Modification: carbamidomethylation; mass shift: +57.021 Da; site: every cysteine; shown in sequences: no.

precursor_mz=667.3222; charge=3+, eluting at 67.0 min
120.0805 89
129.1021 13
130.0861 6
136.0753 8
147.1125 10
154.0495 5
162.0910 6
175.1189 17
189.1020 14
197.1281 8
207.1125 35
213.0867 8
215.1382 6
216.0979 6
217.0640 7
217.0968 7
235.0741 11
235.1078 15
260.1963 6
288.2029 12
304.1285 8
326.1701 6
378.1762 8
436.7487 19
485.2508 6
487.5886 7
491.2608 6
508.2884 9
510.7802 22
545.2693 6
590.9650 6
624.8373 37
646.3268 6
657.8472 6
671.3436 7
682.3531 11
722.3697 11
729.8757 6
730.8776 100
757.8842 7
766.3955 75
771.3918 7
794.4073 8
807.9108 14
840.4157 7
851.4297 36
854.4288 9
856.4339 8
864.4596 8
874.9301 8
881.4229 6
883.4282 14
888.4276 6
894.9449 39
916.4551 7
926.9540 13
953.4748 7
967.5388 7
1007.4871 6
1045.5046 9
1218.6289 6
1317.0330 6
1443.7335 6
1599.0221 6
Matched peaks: 175.1189 y1, 508.2884 y4, 864.4596 y7, 510.7802 y8(2+), 624.8373 y10(2+), 682.3531 y11(2+), 730.8776 y12(2+), 766.3955 y13(2+), 883.4282 y15(2+), 926.9540 y16(2+), 235.1078 b2, 378.1762 y3-NH3, 491.2608 y4-NH3, 1443.7335 y12-NH3, 722.3697 y12-NH3(2+), 757.8842 y13-NH3(2+), 851.4297 y15-CH4SO(2+), 894.9449 y16-CH4SO(2+), 217.0968 b2-H2O, 304.1285 b3-H2O, 207.1125 a2, 213.0867 int. PD, 217.0640 int. SM[Oxidation]-H2O, 235.0741 int. SM[Oxidation], 326.1701 int. PDL, 120.0805 imm(F), 136.0753 imm(Y)
Sequence: FSSM[Oxidation]APDLDRLNELGYR (very high)
Formula: C86H134N24O29S | Monoisotopic mass: 1998.9469 Da | Matched intensity: 68% | Cleavages seen: 10 of 16 | Source protein: Nesprin-1 (SYNE1, Q8NF91) | Location: 7403-7419 | Species: Homo sapiens | Precursor neutral mass: 1998.945 Da | Order not shown by the fragments: S3-M4, L8-D9, L11-E13, L14-Y16

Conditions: This one is from Homo sapiens. The sample: clinical group: histologically normal; time: adult; material: CD8+ T cells; extract: SDS-PAGE gel protein fractionation; method: gel fractionation, LTQ Orbitrap Elite; fraction: 03. The digest was prepared with trypsin. Fragmentation mode: HCD.